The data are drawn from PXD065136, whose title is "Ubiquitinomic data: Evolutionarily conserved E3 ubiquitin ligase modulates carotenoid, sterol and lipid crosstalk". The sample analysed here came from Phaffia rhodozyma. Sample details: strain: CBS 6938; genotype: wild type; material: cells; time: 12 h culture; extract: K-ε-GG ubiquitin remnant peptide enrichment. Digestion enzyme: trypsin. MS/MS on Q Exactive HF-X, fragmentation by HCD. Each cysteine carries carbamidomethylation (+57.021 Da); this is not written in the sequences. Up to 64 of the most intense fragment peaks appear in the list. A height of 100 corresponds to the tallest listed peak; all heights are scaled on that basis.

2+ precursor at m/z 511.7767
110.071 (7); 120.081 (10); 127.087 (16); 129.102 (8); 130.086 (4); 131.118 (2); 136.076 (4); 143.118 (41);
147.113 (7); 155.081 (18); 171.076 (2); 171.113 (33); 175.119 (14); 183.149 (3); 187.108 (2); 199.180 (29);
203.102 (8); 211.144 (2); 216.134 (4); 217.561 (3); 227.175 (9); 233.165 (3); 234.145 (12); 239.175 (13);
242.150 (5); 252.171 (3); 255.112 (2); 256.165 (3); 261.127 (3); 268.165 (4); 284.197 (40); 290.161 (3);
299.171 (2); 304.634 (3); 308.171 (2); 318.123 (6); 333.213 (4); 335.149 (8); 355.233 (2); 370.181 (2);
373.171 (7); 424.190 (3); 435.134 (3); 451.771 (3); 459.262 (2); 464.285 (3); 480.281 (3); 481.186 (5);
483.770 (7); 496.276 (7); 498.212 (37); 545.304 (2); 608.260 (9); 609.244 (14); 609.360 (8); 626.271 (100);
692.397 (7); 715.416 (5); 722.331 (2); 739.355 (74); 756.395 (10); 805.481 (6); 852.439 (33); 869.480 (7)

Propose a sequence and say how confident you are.
GLLIQYCR
Probability correct: 99%

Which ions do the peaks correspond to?
136.076 Imm-Y; 143.118 a2; 171.113 b2; 175.119 y1; 199.180 int. LL-CO; 227.175 int. LL; 242.150 int. IQ; 284.197 b3; 318.123 y2-NH3; 335.149 y2; 355.233 int. LIQ; 370.181 y5 2+; 481.186 y3-NH3; 498.212 y3; 608.260 y4-H2O; 609.244 y4-NH3; 626.271 y4; 722.331 y5-NH3; 739.355 y5; 852.439 y6
Apparently also in the isolation window: GPLM(ox)LYVSK, 2+, precursor 512.28. Ions: 147.113 y1; 155.081 b2; 234.145 y2; 268.165 b3; 333.213 y3; 496.276 y4; 609.360 y5; 756.395 y6; 869.480 y7